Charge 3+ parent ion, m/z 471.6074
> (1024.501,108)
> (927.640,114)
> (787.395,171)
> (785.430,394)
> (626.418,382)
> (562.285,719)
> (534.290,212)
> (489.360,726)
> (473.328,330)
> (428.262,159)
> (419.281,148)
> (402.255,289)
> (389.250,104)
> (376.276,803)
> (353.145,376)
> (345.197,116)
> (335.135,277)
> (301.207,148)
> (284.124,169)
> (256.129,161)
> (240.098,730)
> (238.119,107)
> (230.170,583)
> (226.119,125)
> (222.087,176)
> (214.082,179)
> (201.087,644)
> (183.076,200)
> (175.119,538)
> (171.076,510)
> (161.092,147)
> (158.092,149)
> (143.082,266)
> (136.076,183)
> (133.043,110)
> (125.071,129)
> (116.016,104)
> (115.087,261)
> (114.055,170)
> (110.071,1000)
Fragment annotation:
- y1 +K[+229.1629], 376.276
- y2 +L, 489.360
- y3 +H, 626.418
- b1 +[+229.1629]-A, 301.207
- b2 +T, 402.255
- b3 +C[+57.0215], 562.285
- b5 +PQ, 787.395
- a3, 534.290
- imm. H, 110.071
- imm. C(cam), 133.043
- whole tag, 230.170
Potential peptides:
1) [+229.1629]-ATC[+57.0215]PQHLK[+229.1629] [99%]
Mods: a TMT 6/10/11-plex tag on the N-terminus, carbamidomethylation on C3 and a TMT 6/10/11-plex tag on K8
Chemical formula: C56[13C]8H107N15[15N]2O16S
Mass error: -0.6 ppm
Explained intensity: 42%
Cleavages seen: 6 of 7
Protein match: Intercellular adhesion molecule 3 (ICAM3, P32942)
Precursor neutral mass: 1411.800 Da
Order not fixed by the main ion series: P4-Q5

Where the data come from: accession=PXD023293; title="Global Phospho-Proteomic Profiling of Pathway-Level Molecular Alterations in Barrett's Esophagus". The origin of the sample is Homo sapiens. The peptides result from digestion with trypsin. Instrument | Q Exactive HF-X. Peaks come from MaxQuant's processed lists, in which most multiply charged fragments are given as 1+.